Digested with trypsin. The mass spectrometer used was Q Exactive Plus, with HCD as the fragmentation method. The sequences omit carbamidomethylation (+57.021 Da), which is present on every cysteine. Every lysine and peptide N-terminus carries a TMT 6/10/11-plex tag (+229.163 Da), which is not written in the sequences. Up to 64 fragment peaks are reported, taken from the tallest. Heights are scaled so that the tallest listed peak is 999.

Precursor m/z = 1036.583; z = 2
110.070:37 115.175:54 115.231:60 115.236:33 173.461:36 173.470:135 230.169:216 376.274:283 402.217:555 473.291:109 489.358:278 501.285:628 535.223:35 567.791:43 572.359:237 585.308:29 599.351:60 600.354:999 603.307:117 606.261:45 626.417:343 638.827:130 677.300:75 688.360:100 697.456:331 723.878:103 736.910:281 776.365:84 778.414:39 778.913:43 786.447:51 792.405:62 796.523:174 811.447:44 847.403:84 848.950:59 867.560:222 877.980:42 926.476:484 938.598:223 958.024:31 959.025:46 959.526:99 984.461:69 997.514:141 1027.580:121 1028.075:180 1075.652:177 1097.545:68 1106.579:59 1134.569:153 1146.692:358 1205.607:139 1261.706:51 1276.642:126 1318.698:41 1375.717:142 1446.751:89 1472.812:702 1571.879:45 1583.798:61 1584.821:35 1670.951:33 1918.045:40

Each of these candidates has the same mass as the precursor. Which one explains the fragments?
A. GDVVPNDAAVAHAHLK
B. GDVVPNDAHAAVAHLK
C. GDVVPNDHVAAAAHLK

GDVVPNDAHAAVAHLK, labeled B.

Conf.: 0.99
Ions assigned: H immonium (110.070), tag ion (230.169), y1 (376.274), b2 (402.217), a3 (473.291), y2 (489.358), b3 (501.285), internal-PNDAH (535.223), b9^2 (567.791), a4 (572.359), b4 (600.354), b10^2 (603.307), internal-PNDAHA (606.261), y3 (626.417), b11^2 (638.827), b12^2 (688.360), y4 (697.456), b13^2 (723.878), y12^2 (736.910), y13^2 (786.447), b14^2 (792.405), y5 (796.523), b6 (811.447), b15^2 (848.950), y6 (867.560), b7 (926.476), y7 (938.598), b8 (997.514), parent-H2O^2 (1027.580), parent-NH3^2 (1028.075), y8 (1075.652), a9 (1106.579), b9 (1134.569), y9 (1146.692), b10 (1205.607), b11 (1276.642), b12 (1375.717), b13 (1446.751), y12 (1472.812), y13 (1571.879), b14 (1583.798), y14 (1670.951)